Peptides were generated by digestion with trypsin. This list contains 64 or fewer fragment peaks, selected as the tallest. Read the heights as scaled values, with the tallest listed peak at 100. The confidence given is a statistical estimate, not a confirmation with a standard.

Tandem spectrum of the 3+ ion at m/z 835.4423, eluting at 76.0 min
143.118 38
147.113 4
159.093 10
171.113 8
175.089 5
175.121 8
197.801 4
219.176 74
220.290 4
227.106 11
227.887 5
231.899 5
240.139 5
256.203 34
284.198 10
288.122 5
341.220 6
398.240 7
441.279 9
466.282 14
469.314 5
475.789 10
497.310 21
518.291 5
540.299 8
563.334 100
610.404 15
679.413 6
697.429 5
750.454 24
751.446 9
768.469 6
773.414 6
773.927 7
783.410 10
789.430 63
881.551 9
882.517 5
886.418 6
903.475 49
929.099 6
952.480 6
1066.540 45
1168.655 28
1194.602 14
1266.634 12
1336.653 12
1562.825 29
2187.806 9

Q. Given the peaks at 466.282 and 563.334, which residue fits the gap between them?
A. A residue mass of 97.053, that of proline (P), matches the observed gap of 97.052.

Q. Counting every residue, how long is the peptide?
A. Residue count: 24.

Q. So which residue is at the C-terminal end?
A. That is arginine (R).

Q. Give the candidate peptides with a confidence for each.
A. {"(+57.02)-ILGGVISAISEAAAQYNPEPPPPR": "probable"}

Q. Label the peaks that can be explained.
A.
563.33: y5
789.43: y7
903.48: y8
1066.54: y9
143.12: a1
256.20: a2
1168.66: b12
750.45: b8-H2O
497.31: b5
610.40: b6
466.28: y4
1194.60: y10
1336.65: y12
227.11: int. PE
284.20: b2
881.55: b9
175.12: y1
171.11: b1
398.24: b4
341.22: b3
768.47: b8
679.41: b7-H2O
288.12: int. SEA
697.43: b7
469.31: a5